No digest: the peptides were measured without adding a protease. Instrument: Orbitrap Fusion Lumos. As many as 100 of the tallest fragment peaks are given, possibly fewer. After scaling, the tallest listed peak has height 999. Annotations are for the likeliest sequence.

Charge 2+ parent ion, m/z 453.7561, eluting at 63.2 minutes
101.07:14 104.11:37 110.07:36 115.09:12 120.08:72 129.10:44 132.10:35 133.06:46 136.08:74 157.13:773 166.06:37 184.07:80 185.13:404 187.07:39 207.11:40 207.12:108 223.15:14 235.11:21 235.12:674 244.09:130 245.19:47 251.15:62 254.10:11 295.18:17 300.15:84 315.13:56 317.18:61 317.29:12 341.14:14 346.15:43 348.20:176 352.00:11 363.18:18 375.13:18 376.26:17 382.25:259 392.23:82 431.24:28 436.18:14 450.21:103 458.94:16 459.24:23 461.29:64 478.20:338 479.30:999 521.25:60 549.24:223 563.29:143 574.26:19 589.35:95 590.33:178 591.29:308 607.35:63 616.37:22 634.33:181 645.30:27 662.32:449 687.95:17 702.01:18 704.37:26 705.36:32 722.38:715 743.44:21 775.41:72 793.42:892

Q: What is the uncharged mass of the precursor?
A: In daltons, 905.498, from (m/z − 1.00728) × 2.

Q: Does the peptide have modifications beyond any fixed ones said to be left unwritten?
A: No, none.

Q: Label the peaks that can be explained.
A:
101.07 Q immonium
110.07 H immonium
132.10 y_1+
157.13 a_2+
185.13 b_2+
187.07 internal AD
207.12 internal PH-CO
223.15 internal HL-CO
235.12 internal PH
244.09 internal DQ
245.19 y_2+
251.15 internal HL
300.15 b_3+
315.13 internal ADQ
341.14 internal DQP
348.20 internal PHL
363.18 internal QPH
382.25 y_3+
461.29 y_4-H2O+
478.20 internal DQPH
479.30 y_4+
590.33 y_5-NH3+
607.35 y_5+
634.33 a_6+
645.30 b_6-NH3+
662.32 b_6+
704.37 y_6-H2O+
705.36 y_6-NH3+
722.38 y_6+
775.41 b_7+
793.42 y_7+

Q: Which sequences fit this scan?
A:
- LADQPHLL (99%)